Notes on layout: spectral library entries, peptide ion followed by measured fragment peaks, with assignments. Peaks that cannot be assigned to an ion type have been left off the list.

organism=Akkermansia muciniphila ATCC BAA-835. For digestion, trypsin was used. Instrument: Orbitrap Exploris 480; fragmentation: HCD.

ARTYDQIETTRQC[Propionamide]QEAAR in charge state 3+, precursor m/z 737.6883
158.092 <12> "y_1-NH3"
175.119 <43> "y_1"
211.119 <29> "b_2-NH3"
228.145 <11> "b_2"
229.128 <6> "y_2-NH3"
246.155 <7> "y_2"
317.193 <27> "y_3"
574.292 <7> "y_5"
607.282 <83> "b_5"
617.801 <31> "y_10(2+)"
618.302 <32> "y_10(2+) iso1"
668.333 <10> "b_11(2+)"
668.838 <12> "b_11(2+) iso1"
682.324 <8> "y_11(2+)"
714.013 <10> "y_17(3+)"
714.345 <21> "y_17(3+) iso1"
731.690 <12> "precursor-H2O(3+)"
732.020 <59> "precursor-NH3(3+)"
735.342 <23> "b_6"
748.343 <14> "y_6"
793.893 <8> "y_13-H2O(2+)"
794.387 <16> "y_13-NH3(2+)"
802.894 <64> "y_13(2+)"
803.395 <100> "y_13(2+) iso1"
848.427 <10> "b_7"
860.403 <16> "y_14(2+)"
860.906 <23> "y_14(2+) iso1"
876.397 <18> "y_7"
941.936 <12> "y_15(2+)"
942.437 <25> "y_15(2+) iso1"
947.945 <17> "b_15(2+)"
977.466 <20> "b_8"
983.461 <15> "b_16(2+)"
983.958 <27> "y_16-NH3(2+)"
992.462 <27> "y_16(2+)"
992.963 <62> "y_16(2+) iso1"
Probability correct: 90%

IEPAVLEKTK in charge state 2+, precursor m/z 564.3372
129.102 <32> "y_1-H2O"
130.086 <6> "y_1-NH3"
147.113 <13> "y_1"
215.139 <32> "a_2"
243.133 <24> "b_2"
268.165 <10> "int. PAV"
376.255 <6> "y_3"
434.267 <6> "y_8-H2O(2+)"
443.274 <100> "y_8(2+)"
498.790 <13> "y_9-H2O(2+)"
505.300 <7> "y_4"
510.289 <7> "b_5"
618.386 <17> "y_5"
638.389 <7> "int. PAVLEK"
717.452 <22> "y_6"
788.490 <19> "y_7"
885.541 <69> "y_8"
Probability correct: 99%

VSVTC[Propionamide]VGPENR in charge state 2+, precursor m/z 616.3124
102.055 <16> "imm(E)"
159.112 <9> "a_2"
175.119 <17> "y_1"
187.107 <17> "b_2"
268.165 <16> "b_3-H2O"
270.144 <13> "int. SVT-H2O"
276.102 <8> "int. TC[Propionamide]"
288.156 <5> "int. SVT"
289.161 <10> "y_2"
369.213 <5> "b_4-H2O"
387.224 <7> "b_4"
423.201 <5> "y_7(2+)"
515.259 <37> "y_4"
572.278 <100> "y_5"
607.793 <5> "precursor-NH3(2+)"
671.347 <49> "y_6"
845.394 <46> "y_7"
928.433 <4> "y_8-H2O"
946.442 <70> "y_8"
1045.510 <13> "y_9"
1132.540 <12> "y_10"
Probability correct: 90%